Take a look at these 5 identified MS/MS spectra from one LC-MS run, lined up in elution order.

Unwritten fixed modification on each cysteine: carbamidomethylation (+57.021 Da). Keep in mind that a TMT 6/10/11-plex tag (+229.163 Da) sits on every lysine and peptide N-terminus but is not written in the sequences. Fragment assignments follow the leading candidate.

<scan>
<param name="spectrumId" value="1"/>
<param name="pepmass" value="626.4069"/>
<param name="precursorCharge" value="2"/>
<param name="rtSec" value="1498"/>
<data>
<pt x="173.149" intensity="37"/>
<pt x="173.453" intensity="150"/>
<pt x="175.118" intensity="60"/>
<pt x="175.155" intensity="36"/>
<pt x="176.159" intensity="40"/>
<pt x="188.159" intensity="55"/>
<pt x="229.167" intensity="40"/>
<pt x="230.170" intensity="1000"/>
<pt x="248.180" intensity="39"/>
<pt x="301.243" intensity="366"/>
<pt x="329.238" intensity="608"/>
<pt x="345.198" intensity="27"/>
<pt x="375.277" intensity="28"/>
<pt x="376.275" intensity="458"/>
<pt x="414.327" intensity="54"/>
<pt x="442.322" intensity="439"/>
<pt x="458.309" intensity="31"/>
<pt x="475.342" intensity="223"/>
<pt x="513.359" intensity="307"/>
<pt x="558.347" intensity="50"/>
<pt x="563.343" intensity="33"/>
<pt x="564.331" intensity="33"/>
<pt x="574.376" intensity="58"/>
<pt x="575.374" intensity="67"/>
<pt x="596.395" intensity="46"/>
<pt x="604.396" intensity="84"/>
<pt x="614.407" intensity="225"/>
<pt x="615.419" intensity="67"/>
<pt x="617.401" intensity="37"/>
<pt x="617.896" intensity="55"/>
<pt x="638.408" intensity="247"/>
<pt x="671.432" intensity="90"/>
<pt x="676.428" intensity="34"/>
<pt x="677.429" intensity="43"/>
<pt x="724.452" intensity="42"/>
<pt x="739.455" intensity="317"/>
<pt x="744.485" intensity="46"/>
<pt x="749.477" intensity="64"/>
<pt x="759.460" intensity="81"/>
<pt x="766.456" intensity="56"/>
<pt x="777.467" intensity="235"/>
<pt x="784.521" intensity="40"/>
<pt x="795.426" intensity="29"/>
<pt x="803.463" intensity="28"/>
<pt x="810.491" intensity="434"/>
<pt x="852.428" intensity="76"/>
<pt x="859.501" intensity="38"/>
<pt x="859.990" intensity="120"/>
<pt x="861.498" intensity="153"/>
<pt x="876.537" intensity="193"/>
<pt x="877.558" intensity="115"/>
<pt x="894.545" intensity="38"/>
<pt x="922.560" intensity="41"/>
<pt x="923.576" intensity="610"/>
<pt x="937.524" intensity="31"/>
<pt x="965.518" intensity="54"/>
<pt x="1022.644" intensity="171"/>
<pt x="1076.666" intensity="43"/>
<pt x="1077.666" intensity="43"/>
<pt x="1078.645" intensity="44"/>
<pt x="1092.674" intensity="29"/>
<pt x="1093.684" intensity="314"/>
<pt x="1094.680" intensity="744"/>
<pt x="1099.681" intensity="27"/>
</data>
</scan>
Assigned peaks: 376.28: y1, 475.34: y2, 638.41: y3, 739.46: y4, 810.49: y5, 923.58: y6, 329.24: b1, 442.32: b2, 513.36: b3, 614.41: b4, 777.47: b5, 876.54: b6, 596.40: b4-H2O, 759.46: b5-H2O, 301.24: a1, 414.33: a2, 749.48: a5, 617.40: precursor-H2O²⁺, 617.90: precursor-NH3²⁺, 230.17: cleaved tag
Call: VLATYVK
Probability correct: 0.99

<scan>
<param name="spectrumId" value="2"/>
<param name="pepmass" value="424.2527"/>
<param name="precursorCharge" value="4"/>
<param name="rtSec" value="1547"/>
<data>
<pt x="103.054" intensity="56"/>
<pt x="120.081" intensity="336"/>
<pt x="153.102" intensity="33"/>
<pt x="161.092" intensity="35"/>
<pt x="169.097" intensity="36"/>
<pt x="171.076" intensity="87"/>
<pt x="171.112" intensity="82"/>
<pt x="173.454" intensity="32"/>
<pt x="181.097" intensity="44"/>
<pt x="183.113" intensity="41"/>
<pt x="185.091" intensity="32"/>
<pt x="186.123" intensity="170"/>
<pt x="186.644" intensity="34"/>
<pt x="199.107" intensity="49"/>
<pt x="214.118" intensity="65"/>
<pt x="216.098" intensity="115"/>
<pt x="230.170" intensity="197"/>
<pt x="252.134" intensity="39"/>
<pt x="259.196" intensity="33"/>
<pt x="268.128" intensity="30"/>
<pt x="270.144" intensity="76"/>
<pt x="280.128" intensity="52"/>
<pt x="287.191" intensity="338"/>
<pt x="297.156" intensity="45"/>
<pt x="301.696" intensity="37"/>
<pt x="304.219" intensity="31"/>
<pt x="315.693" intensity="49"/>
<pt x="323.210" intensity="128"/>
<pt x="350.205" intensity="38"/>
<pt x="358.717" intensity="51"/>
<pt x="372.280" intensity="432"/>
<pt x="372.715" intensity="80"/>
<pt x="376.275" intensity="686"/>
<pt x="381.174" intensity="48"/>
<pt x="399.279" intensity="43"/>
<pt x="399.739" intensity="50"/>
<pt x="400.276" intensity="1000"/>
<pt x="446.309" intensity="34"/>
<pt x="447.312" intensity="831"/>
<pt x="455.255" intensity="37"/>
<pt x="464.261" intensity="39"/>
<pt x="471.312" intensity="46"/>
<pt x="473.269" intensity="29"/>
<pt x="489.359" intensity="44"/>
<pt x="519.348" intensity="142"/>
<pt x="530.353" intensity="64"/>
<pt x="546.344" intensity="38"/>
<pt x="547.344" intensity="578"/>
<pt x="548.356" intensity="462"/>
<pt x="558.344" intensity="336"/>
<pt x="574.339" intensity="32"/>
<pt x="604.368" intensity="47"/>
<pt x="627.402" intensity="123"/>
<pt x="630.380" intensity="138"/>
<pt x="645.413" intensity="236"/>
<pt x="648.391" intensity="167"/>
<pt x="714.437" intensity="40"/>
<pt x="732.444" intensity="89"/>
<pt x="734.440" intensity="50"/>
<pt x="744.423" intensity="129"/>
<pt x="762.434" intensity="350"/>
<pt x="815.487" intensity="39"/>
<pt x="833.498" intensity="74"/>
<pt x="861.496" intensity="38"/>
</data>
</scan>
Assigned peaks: 376.28: y1, 447.31: y2, 548.36: y3, 645.41: y4, 323.21: y4²⁺, 732.44: y5, 833.50: y6, 287.19: b1, 400.28: b2, 547.34: b3, 648.39: b4, 762.43: b5, 861.50: b6, 530.35: y3-H2O, 627.40: y4-H2O, 714.44: y5-H2O, 815.49: y6-H2O, 630.38: b4-H2O, 744.42: b5-H2O, 259.20: a1, 372.28: a2, 519.35: a3, 734.44: a5, 171.11: PT-CO internal, 181.10: PT-H2O internal, 185.09: SP internal, 186.12: NV-CO internal, 199.11: PT internal, 214.12: NV internal, 216.10: TN internal, 252.13: PTA-H2O internal, 270.14: PTA internal, 120.08: Imm-F, 230.17: cleaved tag
Call: GIFTNVTSPTAK
Probability correct: 0.99

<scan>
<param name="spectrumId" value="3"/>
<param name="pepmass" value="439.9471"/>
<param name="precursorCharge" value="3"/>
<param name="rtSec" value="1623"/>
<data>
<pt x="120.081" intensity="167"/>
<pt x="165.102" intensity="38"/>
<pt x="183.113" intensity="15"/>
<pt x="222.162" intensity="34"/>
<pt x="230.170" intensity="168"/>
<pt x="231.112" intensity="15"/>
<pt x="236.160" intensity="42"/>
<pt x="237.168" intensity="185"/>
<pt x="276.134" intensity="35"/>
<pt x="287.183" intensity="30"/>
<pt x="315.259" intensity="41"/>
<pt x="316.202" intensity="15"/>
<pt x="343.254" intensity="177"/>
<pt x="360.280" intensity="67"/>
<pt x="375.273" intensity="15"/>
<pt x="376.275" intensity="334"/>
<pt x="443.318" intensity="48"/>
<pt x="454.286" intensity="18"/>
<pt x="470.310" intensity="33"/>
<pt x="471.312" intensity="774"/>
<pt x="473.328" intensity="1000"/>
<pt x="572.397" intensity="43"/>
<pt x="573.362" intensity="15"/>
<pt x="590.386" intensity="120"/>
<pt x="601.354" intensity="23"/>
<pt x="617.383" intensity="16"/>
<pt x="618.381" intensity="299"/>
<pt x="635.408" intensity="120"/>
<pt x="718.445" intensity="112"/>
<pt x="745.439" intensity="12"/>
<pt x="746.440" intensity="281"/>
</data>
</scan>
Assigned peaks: 376.28: y1, 473.33: y2, 237.17: y2²⁺, 572.40: y3, 343.25: b1, 471.31: b2, 618.38: b3, 746.44: b4, 454.29: b2-NH3, 601.35: b3-NH3, 315.26: a1, 443.32: a2, 590.39: a3, 718.45: a4, 276.13: QF internal, 120.08: Imm-F, 230.17: cleaved tag
Call: LQFQVPK
Probability correct: 0.99

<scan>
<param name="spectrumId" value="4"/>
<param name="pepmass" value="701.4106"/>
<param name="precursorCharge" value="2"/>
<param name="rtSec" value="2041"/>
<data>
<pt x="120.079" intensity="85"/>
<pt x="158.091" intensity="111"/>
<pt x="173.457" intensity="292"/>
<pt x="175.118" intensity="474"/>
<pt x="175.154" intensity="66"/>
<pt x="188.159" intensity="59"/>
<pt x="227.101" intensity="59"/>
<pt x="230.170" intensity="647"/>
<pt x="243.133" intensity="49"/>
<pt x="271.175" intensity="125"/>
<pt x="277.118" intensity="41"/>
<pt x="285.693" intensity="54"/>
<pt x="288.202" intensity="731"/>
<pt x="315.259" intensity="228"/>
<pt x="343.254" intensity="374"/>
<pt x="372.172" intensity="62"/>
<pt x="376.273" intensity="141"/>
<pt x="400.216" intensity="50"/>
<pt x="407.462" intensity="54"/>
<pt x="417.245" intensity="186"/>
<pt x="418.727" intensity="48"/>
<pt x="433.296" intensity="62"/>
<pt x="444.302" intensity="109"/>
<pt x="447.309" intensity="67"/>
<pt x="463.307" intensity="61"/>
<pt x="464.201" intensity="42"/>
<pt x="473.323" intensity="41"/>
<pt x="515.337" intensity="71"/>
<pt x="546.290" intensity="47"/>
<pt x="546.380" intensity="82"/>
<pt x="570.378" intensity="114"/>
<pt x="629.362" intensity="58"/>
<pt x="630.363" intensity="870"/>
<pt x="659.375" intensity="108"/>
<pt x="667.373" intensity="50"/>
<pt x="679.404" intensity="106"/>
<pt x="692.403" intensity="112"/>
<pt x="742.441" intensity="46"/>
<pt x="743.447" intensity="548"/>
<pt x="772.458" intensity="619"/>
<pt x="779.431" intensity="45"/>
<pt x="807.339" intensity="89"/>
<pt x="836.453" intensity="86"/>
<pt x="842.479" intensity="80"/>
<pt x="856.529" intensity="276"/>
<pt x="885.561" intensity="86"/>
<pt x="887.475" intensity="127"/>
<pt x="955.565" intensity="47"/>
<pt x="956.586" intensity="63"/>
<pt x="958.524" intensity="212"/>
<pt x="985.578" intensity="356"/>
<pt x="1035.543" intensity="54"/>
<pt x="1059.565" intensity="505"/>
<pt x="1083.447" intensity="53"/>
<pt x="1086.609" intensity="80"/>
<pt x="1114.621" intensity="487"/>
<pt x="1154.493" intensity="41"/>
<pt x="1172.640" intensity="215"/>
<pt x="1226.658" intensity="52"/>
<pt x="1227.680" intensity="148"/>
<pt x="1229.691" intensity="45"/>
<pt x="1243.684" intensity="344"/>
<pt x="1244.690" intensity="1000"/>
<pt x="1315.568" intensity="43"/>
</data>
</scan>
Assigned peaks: 175.12: y1, 288.20: y2, 417.25: y3, 546.29: y4, 659.38: y5, 772.46: y6, 887.48: y7, 958.52: y8, 1059.57: y9, 343.25: b1, 444.30: b2, 515.34: b3, 630.36: b4, 743.45: b5, 856.53: b6, 985.58: b7, 1114.62: b8, 1227.68: b9, 158.09: y1-NH3, 271.18: y2-NH3, 400.22: y3-NH3, 315.26: a1, 692.40: precursor-H2O²⁺, 243.13: LE internal, 230.17: cleaved tag
Call: LTADILEELR
Probability correct: 0.99
Probable second peptide in the scan: FAM[Oxidation]LGAAGAIAPEILGK, charge 3, m/z 702.08; its peaks: 376.27: y1, 433.30: y2, 546.38: y3, 836.45: b6, 885.56: y6, 1035.54: b9

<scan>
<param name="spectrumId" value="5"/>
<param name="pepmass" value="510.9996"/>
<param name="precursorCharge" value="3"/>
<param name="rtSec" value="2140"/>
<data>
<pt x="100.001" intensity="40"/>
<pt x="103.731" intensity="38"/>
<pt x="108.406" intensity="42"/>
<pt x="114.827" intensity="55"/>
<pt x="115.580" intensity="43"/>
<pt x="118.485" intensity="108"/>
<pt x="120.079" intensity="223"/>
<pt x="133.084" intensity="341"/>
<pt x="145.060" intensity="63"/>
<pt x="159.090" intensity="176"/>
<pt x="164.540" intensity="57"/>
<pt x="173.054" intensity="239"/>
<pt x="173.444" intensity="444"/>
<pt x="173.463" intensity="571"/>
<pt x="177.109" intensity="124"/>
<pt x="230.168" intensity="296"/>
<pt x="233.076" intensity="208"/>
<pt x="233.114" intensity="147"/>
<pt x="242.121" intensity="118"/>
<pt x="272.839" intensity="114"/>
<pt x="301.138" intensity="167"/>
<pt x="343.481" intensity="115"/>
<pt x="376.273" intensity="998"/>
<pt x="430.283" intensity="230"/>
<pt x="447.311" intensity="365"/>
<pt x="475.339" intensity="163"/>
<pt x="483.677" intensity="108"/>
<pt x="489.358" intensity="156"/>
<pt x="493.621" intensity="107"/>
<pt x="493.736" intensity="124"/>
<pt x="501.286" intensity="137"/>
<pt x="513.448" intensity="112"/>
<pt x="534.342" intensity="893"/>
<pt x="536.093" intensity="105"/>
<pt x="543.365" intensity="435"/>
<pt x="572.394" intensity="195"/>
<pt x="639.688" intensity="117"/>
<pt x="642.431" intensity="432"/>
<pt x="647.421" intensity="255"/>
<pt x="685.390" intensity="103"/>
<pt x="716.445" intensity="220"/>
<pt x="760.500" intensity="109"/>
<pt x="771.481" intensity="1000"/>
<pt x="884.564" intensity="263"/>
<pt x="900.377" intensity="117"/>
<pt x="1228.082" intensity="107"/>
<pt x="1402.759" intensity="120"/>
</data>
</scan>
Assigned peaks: 376.27: y1, 447.31: y2, 534.34: y3, 647.42: y4, 760.50: y5, 430.28: b2, 543.37: b3, 642.43: b4, 771.48: b5, 884.56: b6, 230.17: cleaved tag
Call: SLLVELISAK
Probability correct: 0.99

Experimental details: The sample originates from Arabidopsis thaliana. Recorded for this sample: material: seedling. Cleaved with trypsin. MS/MS on Q Exactive, fragmentation by HCD.